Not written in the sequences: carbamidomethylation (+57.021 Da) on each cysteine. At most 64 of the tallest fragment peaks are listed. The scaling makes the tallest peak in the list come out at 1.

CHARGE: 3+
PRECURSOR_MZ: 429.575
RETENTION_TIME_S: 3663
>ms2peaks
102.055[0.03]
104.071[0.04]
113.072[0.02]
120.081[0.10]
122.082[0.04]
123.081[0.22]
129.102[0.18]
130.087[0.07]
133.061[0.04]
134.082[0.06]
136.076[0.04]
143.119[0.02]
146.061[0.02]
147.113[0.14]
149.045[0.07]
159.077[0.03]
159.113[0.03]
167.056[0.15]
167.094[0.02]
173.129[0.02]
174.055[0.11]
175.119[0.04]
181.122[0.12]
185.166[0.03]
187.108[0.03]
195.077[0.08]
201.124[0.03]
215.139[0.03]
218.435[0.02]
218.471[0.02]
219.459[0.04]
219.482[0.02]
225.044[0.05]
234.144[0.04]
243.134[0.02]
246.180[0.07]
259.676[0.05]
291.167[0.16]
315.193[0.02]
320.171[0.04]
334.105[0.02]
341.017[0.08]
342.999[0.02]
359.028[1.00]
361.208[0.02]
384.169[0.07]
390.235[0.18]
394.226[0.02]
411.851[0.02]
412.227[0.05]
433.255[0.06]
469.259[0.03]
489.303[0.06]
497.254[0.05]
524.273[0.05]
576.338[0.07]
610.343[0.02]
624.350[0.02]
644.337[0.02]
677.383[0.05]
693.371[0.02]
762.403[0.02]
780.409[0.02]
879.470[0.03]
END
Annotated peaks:
y1-H2O: 129.102
y1-NH3: 130.087
y1: 147.113
y4-NH3++: 187.108
y2: 234.144
y3: 291.167
b3-CH4SO: 320.171
b3: 384.169
y4: 390.235
b4-CH4SO: 433.255
a4: 469.259
y5: 489.303
b4: 497.254
y6: 576.338
b5: 610.343
y7: 677.383
b6-H2O: 693.371
b7-H2O: 780.409
b8-H2O: 879.470
Assignment: M[Oxidation]VHILTSVVGSK - firm
Mods: oxidation on M1
Formula: C56H99N15O17S
Theoretical neutral mass: 1285.7064 Da
Bond coverage: 9 of 11
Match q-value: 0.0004
From protein: Ataxin-2 (ATXN2, Q99700)
Location: 268-279
Taxon: Homo sapiens
Residues whose order the peaks leave open: M1-H3

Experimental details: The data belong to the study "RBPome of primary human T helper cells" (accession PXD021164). The sample under study is from Homo sapiens. Experimental condition: material: CD4+ T helper cells (TH0 culture); treatment: UV crosslinking; extract: oligo-dT RNA interactome capture eluate, RNase treated. The enzyme used for digestion was trypsin. Instrument used: Q Exactive HF. Fragmentation used: HCD.